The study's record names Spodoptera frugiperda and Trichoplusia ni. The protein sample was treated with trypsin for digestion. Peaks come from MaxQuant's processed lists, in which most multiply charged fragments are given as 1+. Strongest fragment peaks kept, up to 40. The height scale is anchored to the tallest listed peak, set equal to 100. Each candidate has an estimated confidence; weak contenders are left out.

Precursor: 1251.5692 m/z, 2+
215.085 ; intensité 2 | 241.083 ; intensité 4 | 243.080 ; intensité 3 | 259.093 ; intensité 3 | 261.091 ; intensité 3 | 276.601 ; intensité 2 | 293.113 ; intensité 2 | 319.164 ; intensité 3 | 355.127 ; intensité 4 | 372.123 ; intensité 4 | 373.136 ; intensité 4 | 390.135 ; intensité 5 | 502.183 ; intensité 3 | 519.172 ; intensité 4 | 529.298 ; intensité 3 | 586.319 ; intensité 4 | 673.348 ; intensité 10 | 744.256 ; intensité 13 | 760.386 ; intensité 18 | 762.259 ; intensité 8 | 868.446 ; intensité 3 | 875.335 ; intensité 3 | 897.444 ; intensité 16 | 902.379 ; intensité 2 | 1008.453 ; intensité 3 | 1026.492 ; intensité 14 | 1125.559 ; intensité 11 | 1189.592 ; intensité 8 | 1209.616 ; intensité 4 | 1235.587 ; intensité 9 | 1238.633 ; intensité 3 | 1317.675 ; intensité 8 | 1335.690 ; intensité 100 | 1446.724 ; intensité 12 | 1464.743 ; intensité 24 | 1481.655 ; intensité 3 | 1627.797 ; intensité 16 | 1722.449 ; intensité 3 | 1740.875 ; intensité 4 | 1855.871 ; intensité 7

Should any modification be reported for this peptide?
The answer is no.

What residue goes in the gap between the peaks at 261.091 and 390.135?
The gap comes to 129.044. The residue that fits is glutamate (E), residue mass 129.043.

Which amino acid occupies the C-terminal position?
K, that is, lysine.

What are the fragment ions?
[(241.083, "int(EE-H2O)"), (243.080, "b2-H2O"), (259.093, "int(EE)"), (261.091, "b2"), (293.113, "int(YE)"), (319.164, "y3"), (355.127, "int(EQD-H2O)"), (372.123, "b3-H2O"), (373.136, "int(EQD)"), (390.135, "b3"), (519.172, "b4"), (529.298, "y5"), (586.319, "y6"), (673.348, "y7"), (744.256, "b6-H2O"), (760.386, "y8"), (762.259, "b6"), (875.335, "b7"), (897.444, "y9"), (1026.492, "y10"), (1125.559, "y11"), (1238.633, "y12"), (1317.675, "y13-H2O"), (1335.690, "y13"), (1446.724, "y14-H2O"), (1464.743, "y14"), (1627.797, "y15"), (1740.875, "y16"), (1855.871, "y17")]

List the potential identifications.
EMEEQDLYEPLVEHSSGPLGDK
Confidence: very high

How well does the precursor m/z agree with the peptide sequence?
The mass error is -1.2 ppm, as the calculated m/z is 1251.5707.